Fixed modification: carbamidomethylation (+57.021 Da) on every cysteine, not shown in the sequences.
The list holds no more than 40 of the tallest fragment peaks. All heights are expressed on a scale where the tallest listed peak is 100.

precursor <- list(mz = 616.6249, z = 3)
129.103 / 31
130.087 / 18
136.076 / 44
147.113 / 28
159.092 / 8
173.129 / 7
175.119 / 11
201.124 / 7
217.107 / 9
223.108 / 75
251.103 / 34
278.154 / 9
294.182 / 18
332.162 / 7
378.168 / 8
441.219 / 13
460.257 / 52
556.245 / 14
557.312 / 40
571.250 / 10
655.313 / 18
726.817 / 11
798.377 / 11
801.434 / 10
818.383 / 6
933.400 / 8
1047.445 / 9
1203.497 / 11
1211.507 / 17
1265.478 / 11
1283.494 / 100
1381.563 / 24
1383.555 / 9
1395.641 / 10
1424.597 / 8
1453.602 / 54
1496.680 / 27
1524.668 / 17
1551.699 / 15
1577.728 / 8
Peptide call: KPYAPPFNDYVDYMK - high, 99%
Formula: C88H122N18O24S | Calculated mass: 1846.8600 Da | Mass error: -3.9 ppm | Intensity explained: 39% | Bonds covered: 10 of 14 | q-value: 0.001 | Source protein: Protein arginine N-methyltransferase (SMACR_02353, A0A8S8ZTB2) | Protein positions: 353-367 | Organism: Sordaria macrospora | Residues the ladder does not order: K1-A4, P6-F7
Labelled peaks: {"129.10": "y1-18", "130.09": "y1-17", "136.08": "Y immonium", "147.11": "y1", "278.15": "y2", "332.16": "internal PYA", "378.17": "internal DYV", "441.22": "y3", "460.26": "b4", "556.25": "y4", "557.31": "b5", "571.25": "internal PPFND", "655.31": "y5", "801.43": "b7", "818.38": "y6", "933.40": "y7", "1047.45": "y8"}

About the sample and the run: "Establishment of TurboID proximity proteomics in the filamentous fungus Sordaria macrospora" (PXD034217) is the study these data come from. Organism: Sordaria macrospora. Sample details: material: mycelium; medium: Sordaria Westergaard's medium with 50 nM biotin and 40 mg/L arginine; time: 4 days growth; treatment: biotin boost 10 µM, 30 min; extract: biotin affinity purification (Strep-Tactin). Digestion of the proteins employed trypsin. Instrument = Q Exactive HF. Fragments with a clear isotope pattern were recalculated as singly charged ions.